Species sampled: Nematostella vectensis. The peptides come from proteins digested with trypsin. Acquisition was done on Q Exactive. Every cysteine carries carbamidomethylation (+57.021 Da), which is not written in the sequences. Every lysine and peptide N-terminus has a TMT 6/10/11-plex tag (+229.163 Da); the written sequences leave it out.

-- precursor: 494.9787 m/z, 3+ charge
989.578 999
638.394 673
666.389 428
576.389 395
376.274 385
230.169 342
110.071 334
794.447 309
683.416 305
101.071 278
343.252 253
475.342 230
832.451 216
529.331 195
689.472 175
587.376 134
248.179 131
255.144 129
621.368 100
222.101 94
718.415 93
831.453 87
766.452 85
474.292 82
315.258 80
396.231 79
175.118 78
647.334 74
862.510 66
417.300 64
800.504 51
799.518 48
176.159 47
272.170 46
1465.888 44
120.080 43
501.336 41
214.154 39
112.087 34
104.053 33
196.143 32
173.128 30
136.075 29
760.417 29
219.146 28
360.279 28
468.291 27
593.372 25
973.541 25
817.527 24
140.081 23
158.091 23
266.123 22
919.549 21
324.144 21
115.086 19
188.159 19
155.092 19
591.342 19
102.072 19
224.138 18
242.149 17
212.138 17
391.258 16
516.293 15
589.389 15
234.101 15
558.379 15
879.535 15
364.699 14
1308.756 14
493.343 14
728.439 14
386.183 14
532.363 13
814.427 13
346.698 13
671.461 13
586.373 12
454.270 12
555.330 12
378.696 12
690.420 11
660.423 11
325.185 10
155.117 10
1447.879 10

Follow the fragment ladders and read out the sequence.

The neutral mass of the precursor (m/z 494.9787, 3+) is 1481.914 Da.

y series, C-terminal end first, starting from the mass of water plus a proton (19.018):
y1 376.274: +357.256 = K(+229.16)
y2 475.342: +99.068 = V
y3 576.389: +101.047 = T
y4 689.472: +113.083 = L/I
y5 817.527: +128.055 = Q
From the final y ion to the full peptide (MH+): 665.39 = a gap, not read here

b ions, from the N-terminus, starting at a proton (1.007):
b1 343.252: +342.245 = L/I with the terminal +229.16
b2 529.331: +186.079 = W
b3 666.389: +137.058 = H
b4 794.447: +128.058 = Q

LWHQLTVK, calculated mass 1481.912 Da, is the peptide that was matched. The ladders do not distinguish L from I.

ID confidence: 99%
Labelled peaks: 101.071 [imm Q], 110.071 [imm H], 214.154 [int. QL-28], 230.169 [cleaved tag], 242.149 [int. QL], 266.123 [int. HQ], 315.258 [a1], 324.144 [int. WH], 343.252 [b1], 376.274 [y1], 454.270 [b5(2+)], 475.342 [y2], 501.336 [a2], 529.331 [b2], 558.379 [y3-18], 576.389 [y3], 638.394 [a3], 666.389 [b3], 671.461 [y4-18], 689.472 [y4], 766.452 [a4], 794.447 [b4], 799.518 [y5-18], 800.504 [y5-17], 817.527 [y5]